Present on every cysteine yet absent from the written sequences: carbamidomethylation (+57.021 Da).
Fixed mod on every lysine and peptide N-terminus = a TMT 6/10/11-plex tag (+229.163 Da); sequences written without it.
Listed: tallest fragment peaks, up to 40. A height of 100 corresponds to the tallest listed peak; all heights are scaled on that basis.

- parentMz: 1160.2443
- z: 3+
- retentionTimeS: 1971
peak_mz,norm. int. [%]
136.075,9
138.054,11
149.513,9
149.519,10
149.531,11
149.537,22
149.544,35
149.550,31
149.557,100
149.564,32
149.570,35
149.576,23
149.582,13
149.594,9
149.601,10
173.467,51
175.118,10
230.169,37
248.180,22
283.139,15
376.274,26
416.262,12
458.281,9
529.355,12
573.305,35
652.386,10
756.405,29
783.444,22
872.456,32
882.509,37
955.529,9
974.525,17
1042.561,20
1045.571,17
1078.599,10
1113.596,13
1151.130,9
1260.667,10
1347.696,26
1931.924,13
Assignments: 175.118 -> y1+, 416.262 -> y3+, 872.456 -> y8+, 1042.561 -> y10+, 1113.596 -> y11+, 1260.667 -> y12+, 1347.696 -> y13+, 458.281 -> b2+, 573.305 -> b3+, 783.444 -> b5+, 882.509 -> b6+, 1045.571 -> b7+, 283.139 -> internal PGQ, 136.075 -> Y immonium, 230.169 -> whole tag
Top hit: EVDPLVYNM[Oxidation]SLEDPGQVSFAGIGGLNDQIR (very likely)
Modified residues: oxidation on M9 | Formula: C149[13C]4H241N38[15N]O51S | Theoretical neutral mass: 3477.7289 Da | Matched intensity: 35% | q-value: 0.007 | Neutral mass: 3477.711 Da

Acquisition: Species of origin: Thermochaetoides thermophila. Sample conditions: strain: CGMCC 3.17990; material: mycelium; medium: CCM medium; time: 3 days growth; temperature: 30, 50 and 55 °C mixed in one TMT set; fraction: 13. The protease here was trypsin. Which instrument and fragmentation? Q Exactive Plus and HCD.